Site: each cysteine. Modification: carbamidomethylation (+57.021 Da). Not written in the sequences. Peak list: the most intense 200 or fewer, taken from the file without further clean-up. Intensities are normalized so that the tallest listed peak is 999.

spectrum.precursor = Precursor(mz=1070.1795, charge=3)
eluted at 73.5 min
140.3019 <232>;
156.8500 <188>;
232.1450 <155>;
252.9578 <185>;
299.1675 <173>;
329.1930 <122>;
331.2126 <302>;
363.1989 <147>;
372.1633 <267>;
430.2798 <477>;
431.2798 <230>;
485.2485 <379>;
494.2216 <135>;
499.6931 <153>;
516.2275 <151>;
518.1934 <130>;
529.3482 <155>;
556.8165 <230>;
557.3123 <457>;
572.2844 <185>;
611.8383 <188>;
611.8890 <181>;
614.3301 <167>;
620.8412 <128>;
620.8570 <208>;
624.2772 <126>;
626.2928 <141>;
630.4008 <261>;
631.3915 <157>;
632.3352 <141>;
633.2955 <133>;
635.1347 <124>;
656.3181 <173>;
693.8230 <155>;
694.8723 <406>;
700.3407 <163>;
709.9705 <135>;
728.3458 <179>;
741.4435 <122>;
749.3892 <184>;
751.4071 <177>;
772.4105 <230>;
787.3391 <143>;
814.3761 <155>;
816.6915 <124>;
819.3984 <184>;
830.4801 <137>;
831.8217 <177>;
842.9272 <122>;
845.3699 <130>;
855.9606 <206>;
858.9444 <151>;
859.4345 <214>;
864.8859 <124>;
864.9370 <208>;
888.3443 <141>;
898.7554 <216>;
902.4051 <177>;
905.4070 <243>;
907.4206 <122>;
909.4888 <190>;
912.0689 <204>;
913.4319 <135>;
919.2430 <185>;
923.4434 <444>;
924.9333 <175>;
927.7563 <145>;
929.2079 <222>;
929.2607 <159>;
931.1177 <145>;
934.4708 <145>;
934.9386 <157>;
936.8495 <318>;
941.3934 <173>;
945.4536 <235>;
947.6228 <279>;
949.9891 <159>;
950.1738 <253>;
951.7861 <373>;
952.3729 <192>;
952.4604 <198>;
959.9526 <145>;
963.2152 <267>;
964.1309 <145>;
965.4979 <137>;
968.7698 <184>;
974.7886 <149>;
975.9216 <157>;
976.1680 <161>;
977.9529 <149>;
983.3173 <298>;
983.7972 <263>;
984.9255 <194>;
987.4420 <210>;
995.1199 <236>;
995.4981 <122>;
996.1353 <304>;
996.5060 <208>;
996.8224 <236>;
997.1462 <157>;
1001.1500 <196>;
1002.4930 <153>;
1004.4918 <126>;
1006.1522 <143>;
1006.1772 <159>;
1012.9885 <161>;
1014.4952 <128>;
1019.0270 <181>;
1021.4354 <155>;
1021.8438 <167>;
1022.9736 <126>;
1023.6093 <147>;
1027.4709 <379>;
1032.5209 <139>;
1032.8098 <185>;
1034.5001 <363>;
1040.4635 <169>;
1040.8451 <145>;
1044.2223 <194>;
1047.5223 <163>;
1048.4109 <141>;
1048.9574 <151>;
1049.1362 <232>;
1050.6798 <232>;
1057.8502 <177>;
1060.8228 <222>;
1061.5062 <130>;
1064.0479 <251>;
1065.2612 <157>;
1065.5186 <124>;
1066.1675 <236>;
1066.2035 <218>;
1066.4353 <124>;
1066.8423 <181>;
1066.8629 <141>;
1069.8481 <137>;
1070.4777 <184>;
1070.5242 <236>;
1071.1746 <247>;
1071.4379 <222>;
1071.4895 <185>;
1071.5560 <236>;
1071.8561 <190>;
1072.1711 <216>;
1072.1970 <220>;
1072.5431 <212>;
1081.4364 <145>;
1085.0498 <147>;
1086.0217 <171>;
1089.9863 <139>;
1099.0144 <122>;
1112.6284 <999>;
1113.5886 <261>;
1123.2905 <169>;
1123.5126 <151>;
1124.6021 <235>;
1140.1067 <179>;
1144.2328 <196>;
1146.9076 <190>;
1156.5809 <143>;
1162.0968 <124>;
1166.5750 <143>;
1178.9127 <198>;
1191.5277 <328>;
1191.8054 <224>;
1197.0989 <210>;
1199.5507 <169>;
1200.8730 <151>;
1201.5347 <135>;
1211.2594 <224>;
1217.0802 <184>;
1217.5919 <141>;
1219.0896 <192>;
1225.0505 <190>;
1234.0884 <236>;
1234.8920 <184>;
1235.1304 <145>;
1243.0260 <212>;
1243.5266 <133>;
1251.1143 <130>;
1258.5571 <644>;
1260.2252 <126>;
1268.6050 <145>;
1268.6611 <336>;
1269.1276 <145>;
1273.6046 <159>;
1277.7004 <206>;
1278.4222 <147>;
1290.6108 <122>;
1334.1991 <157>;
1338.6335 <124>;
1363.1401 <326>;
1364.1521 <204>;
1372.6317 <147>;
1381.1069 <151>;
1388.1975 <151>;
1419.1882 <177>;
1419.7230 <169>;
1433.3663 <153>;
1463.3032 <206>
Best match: GQWLSGFFDYGSFSEIM[+15.9949]QPWAQTVVVGR
Match confidence: 90%
Molecular formula: C149H210N36O42S
Monoisotopic mass: 3207.5124 Da
Intensity explained: 17%
Cleavages seen: 17 of 27
Organism: Homo sapiens
Neutral mass: 3207.517 Da
Assignments: 232.1450 is y2 | 331.2126 is y3 | 430.2798 is y4 | 529.3482 is y5 | 630.4008 is y6 | 1112.6284 is y10 | 556.8165 is y10++ | 620.8412 is y11++ | 858.9444 is y15++ | 1004.4918 is y18++ | 1086.0217 is y19++ | 1217.0802 is y21++ | 1290.6108 is y22++ | 1419.1882 is y25++ | 372.1633 is b3 | 485.2485 is b4 | 572.2844 is b5 | 923.4434 is b8 | 1201.5347 is b10 | 1258.5571 is b11 | 611.8383 is y11-H2O++ | 995.4981 is y18-H2O++ | 1021.4354 is b9-NH3 | 431.2798 is y4 iso1 | 1217.5919 is y21++ iso1

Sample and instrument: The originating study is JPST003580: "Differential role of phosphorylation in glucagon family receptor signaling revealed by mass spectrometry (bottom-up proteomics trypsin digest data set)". The sample was obtained from Homo sapiens. Sample conditions: strain: FreeStyle 293-F; material: cells; treatment: biotinylated GCGR agonist; dose: 1 µM; time: 10 min. Digest: trypsin.